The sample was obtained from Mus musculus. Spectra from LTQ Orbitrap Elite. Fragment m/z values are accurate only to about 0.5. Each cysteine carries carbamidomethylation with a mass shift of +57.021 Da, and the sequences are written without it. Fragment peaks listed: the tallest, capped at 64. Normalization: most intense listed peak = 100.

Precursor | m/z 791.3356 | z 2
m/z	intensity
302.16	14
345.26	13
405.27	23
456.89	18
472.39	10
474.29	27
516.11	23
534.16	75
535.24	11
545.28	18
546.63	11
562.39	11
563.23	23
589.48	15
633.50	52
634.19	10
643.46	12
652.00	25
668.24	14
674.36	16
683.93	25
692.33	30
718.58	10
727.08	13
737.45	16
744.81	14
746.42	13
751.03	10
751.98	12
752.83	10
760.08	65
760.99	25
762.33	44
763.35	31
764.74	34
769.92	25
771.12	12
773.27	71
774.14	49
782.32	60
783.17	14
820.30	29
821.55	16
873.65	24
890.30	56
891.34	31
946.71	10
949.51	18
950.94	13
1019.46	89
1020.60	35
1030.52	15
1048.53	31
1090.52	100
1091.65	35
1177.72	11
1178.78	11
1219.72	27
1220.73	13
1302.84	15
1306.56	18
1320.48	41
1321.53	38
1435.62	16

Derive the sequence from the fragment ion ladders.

The neutral mass is 1580.657 Da for the 2+ precursor at m/z 791.3356.

Series: y; read from: C-terminus; start: water plus a proton (19.018):
y ion 405.27: +386.25 = a gap, not read here
y ion 534.16: +128.89 = E
y ion 633.50: +99.34 = V
y ion 762.33: +128.83 = E
y ion 890.30: +127.97 = K/Q
y ion 1019.46: +129.16 = E
y ion 1090.52: +71.06 = A
y ion 1219.72: +129.20 = E
y ion 1320.48: +100.76 = T
Going from the last y ion to the whole peptide (MH+): 261.18 = tentatively C(+57.02) + T, or F + N, or M(+15.99) + N, order unknown

b ladder, starting at 1.007 for a proton, read from the N-terminus:
b ion 563.23: +562.22 = a gap, not read here
b ion 692.33: +129.10 = E
b ion 820.30: +127.97 = K/Q
b ion 949.51: +129.21 = E
b ion 1048.53: +99.02 = V
b ion 1306.56: +258.03 = tentatively E + E
b ion 1435.62: +129.06 = E
MH+ minus water minus the last b ion: 128.03 = K/Q

The complement of y 405.27 lies 129.16 from b 1306.56: E

These steps get as far as {261.18}TEAE(K/Q)EVEEE(K/Q), leaving the gaps open.

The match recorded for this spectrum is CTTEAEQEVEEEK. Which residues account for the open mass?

261.18 Da is C[Carbamidomethyl]T, whose residues add up to 261.078.
Total: 1580.651 Da calculated, 1580.657 Da from the precursor.

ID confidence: near certain, 99%
Ion assignments:
ion	m/z
b3-H2O	345.26
y3	405.27
b4-H2O	474.29
y4	534.16
b5-H2O	545.28
b5	563.23
y5	633.50
b6-H2O	674.36
b6	692.33
y6	762.33
parent-H2O(2+)	782.32
b7	820.30
y7	890.30
y7 iso1	891.34
b8	949.51
y8	1019.46
y8 iso1	1020.60
b9-H2O	1030.52
b9	1048.53
y9	1090.52
y9 iso1	1091.65
y10	1219.72
y10 iso1	1220.73
b11	1306.56
y11	1320.48
y11 iso1	1321.53
b12	1435.62